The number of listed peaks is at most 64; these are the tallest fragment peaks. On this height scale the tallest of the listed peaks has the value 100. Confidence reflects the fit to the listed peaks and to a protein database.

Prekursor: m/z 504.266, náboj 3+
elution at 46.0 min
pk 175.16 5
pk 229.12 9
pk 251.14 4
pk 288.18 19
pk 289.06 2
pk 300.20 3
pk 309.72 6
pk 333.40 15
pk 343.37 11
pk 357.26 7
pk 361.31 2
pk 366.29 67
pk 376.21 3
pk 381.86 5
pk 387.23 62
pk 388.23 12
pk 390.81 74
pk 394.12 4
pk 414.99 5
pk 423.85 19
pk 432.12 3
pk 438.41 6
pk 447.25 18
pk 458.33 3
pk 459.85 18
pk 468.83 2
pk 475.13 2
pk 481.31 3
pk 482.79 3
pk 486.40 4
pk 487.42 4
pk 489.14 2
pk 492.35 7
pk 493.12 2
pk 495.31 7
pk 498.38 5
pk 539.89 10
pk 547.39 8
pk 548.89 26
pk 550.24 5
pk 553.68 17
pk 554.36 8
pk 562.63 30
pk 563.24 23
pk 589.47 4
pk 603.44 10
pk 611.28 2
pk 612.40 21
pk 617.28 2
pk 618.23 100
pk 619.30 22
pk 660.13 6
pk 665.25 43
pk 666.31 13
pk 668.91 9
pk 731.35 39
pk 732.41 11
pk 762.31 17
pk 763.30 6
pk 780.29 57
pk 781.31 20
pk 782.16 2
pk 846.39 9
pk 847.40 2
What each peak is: {"175.16": "y1", "288.18": "y2", "387.23": "y3", "550.24": "y4", "665.25": "y5", "333.40": "y5++", "780.29": "y6", "390.81": "y6++", "447.25": "y7++", "482.79": "y8++", "432.12": "b2", "618.23": "b4", "731.35": "b5", "366.29": "b5++", "846.39": "b6", "423.85": "b6++", "481.31": "b7++", "562.63": "b8++", "612.40": "b9++", "668.91": "b10++", "762.31": "y6-H2O", "553.68": "b8-H2O++", "603.44": "b9-H2O++", "388.23": "y3 isotope", "619.30": "b4 isotope", "666.31": "y5 isotope", "732.41": "b5 isotope", "781.31": "y6 isotope", "847.40": "b6 isotope"}
Putative peptide: [TMT6plex]-MADALDN[Deamidated]YVIR (0.99)
Modifications: a TMT 6/10/11-plex tag on the N-terminus and deamidation on N7 | Calculated mass: 1509.7700 Da | Bond coverage: 9 of 10 | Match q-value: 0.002 | Source protein: Propionyl-CoA carboxylase alpha chain, mitochondrial (PCCA, P05165) | Location: 466-476 | Protein's organism: Homo sapiens | Neutral mass: 1509.776 Da | Order taken from the database: M1-A2

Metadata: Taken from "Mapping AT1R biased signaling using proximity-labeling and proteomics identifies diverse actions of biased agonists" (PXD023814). The analysed material came from Homo sapiens. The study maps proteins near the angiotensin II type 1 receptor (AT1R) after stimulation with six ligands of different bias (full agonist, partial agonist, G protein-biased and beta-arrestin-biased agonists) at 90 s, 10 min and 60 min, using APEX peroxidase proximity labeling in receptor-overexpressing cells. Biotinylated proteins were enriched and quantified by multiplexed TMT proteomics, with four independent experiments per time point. Experimental condition: material: cells (streptavidin-enriched proximity-labeled proteins); genotype: doxycycline-inducible AT1R-APEX overexpression; extract: biotin-streptavidin enrichment; method: TMT multiplexed labeling, Orbitrap. The protease here was trypsin. These are CID spectra. Fragment masses are of low resolution, good to about 0.5 m/z.